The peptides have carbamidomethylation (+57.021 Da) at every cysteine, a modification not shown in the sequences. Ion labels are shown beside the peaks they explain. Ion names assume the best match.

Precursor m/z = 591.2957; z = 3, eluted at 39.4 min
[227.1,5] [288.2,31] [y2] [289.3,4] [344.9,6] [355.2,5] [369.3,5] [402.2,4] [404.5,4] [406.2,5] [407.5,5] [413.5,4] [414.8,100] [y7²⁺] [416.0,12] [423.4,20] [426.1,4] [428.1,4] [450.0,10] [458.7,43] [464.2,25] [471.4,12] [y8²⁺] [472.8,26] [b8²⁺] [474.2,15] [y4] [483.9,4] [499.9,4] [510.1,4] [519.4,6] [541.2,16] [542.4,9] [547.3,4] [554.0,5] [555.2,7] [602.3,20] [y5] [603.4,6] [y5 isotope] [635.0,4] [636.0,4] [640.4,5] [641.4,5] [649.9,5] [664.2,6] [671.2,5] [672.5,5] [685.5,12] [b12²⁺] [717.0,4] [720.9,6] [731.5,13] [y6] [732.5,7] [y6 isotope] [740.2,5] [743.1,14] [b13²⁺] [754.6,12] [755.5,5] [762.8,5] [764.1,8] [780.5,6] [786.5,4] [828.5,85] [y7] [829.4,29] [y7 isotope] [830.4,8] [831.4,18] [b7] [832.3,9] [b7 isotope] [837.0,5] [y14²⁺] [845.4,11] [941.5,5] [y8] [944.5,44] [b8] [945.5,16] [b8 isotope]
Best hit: VNSRDVCLPEQADLR
Probability: 0.99
Not ruled out: none in contention
Monoisotopic mass: 1770.8683 Da
Backbone bonds with an ion: 8 of 14
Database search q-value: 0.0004

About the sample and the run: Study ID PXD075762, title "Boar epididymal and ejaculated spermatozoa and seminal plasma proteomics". The biological material was derived from Sus scrofa domesticus. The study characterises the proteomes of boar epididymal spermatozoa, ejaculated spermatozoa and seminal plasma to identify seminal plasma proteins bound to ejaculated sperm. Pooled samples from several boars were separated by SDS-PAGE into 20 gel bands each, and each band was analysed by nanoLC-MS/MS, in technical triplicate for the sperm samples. Sample details: strain: Pietrain; material: ejaculated spermatozoa; health: mature fertile; fraction: gel band 3; extract: SDS extraction, SDS-PAGE in-gel tryptic digest. The digestion used trypsin. MS2 spectra: CID, acquired on LTQ Orbitrap Velos. The fragment scans are low resolution (about ±0.5 m/z).